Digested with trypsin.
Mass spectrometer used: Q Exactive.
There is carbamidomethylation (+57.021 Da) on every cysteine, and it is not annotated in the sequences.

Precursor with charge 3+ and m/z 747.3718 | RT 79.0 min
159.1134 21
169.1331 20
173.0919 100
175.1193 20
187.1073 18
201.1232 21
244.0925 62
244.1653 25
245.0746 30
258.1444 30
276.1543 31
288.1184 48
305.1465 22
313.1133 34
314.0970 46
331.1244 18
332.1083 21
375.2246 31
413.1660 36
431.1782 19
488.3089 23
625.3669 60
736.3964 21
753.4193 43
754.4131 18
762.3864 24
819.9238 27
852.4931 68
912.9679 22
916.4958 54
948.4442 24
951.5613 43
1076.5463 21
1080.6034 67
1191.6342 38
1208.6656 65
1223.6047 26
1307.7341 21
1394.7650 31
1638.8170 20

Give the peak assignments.
276.15: y2 +EK; 375.22: y3 +V; 488.31: y4 +L; 625.37: y5 +H; 753.42: y6 +Q; 852.49: y7 +V; 951.56: y8 +V; 1080.60: y9 +E; 1208.67: y10 +Q; 1307.73: y11 +V; 1394.77: y12 +S; 1638.82: y14 +DE; 819.92: y14²⁺; 912.97: y16²⁺ +SV; 173.09: b2 +TA; 288.12: b3 +D; 258.14: y2-H2O; 736.40: y6-NH3; 1191.63: y10-NH3; 159.11: internal SV-CO; 187.11: internal SV; 244.09: internal DQ; 245.07: internal DE; 313.11: internal DQS-H2O; 314.10: internal DES-H2O; 331.12: internal DQS; 332.11: internal DES; 431.18: internal SVDE

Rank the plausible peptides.
TADQSVDESVQEVVQHLVEK
Certainty: 0.99

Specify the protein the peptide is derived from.
Uncharacterized protein (DPMN_027140, A0A9D4LU75), residues 187 to 206.

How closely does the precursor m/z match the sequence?
The error is -1.4 ppm relative to the theoretical m/z of 747.3729.

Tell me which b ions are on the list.
b2 and b3.